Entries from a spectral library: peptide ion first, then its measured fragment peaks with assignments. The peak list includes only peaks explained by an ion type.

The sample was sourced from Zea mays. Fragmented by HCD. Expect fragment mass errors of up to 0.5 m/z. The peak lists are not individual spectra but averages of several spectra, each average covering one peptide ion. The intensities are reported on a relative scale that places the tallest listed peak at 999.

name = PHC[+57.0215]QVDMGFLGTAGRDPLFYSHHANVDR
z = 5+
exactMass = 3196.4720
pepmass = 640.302
Peak	m/z (Th)	RelativeIntensity	annotation
1	136.1	141	immonium Y
2	175.1	225	y1
3	235.2	129	b2
4	356.3	122	y6²⁺
5	425.0	120	y7²⁺
6	503.3	127	y4
7	523.3	125	b4
8	574.5	324	y5
9	575.5	94	y5 isotope
10	622.4	96	b5
11	623.6	134	y10²⁺
12	652.8	122	y17³⁺
13	672.0	999	y18³⁺
14	709.7	377	y19³⁺
15	711.5	380	y6
16	712.4	122	y6 isotope
17	728.7	193	y12²⁺
18	736.6	121	b14²⁺
19	737.5	344	b6
20	738.5	105	b6 isotope
21	777.7	226	y21³⁺
22	821.4	81	y22³⁺
23	848.6	113	y7
24	925.5	353	b8
25	926.5	134	b8 isotope
26	935.6	189	y8
27	1007.3	113	y18²⁺
28	1072.5	199	b9
29	1073.5	98	b9 isotope
30	1166.7	91	b21-H2O²⁺
//
Confidence: 99%

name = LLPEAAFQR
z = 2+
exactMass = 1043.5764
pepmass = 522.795
Peak	m/z (Th)	RelativeIntensity	annotation
1	120.2	28	immonium F
2	175.1	65	y1
3	199.1	519	a2
4	227.1	295	b2
5	286.2	39	y2-NH3
6	303.2	24	y2
7	409.8	999	y7²⁺
8	450.1	74	y3
9	451.2	13	y3 isotope
10	592.2	612	y5
11	593.2	170	y5 isotope
12	703.3	36	y6-H2O
13	721.3	377	y6
14	722.3	139	y6 isotope
15	801.3	27	y7-NH3
16	818.4	621	y7
17	819.4	247	y7 isotope
//
Confidence: 99%

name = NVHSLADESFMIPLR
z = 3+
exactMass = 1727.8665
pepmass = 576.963
Peak	m/z (Th)	RelativeIntensity	annotation
1	288.3	65	y2
2	351.2	151	b3
3	367.3	63	y3-H2O
4	368.3	227	y3-NH3
5	385.3	962	y3
6	386.3	163	y3 isotope
7	420.2	84	b4-H2O
8	533.4	149	b5-H2O
9	594.4	29	a6
10	605.4	39	b6-NH3
11	622.4	205	b6
12	629.5	999	y5
13	630.4	250	y5 isotope
14	776.5	331	y6
15	777.5	118	y6 isotope
16	848.5	32	b8-H2O
17	849.5	34	b8-NH3
18	863.6	177	y7
19	864.6	65	y7 isotope
20	866.5	196	b8
21	935.5	394	b9-H2O
22	936.5	128	b9-H2O isotope
23	953.5	218	b9
24	954.5	77	b9 isotope
25	1082.6	156	b10-H2O
26	1100.6	75	b10
27	1231.6	52	b11
//
Confidence: 99%

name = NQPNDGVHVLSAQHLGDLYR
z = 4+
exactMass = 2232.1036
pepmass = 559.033
Peak	m/z (Th)	RelativeIntensity	annotation
1	157.1	197	y1-H2O
2	175.2	258	y1
3	226.2	376	b2-NH3 or y3²⁺
4	243.2	258	b2
5	437.4	352	y7²⁺ or b4-NH3
6	451.4	493	y3
7	555.9	211	y15³⁺
8	623.5	999	y5
9	624.4	316	y5 isotope
10	664.6	778	y18³⁺
11	686.7	295	y12²⁺
12	736.5	694	y6
13	737.5	279	y6 isotope
14	755.2	379	y13²⁺
15	873.6	376	y7
16	933.6	390	a9
17	1159.6	217	y10
18	1272.8	236	y11
//
Confidence: 99%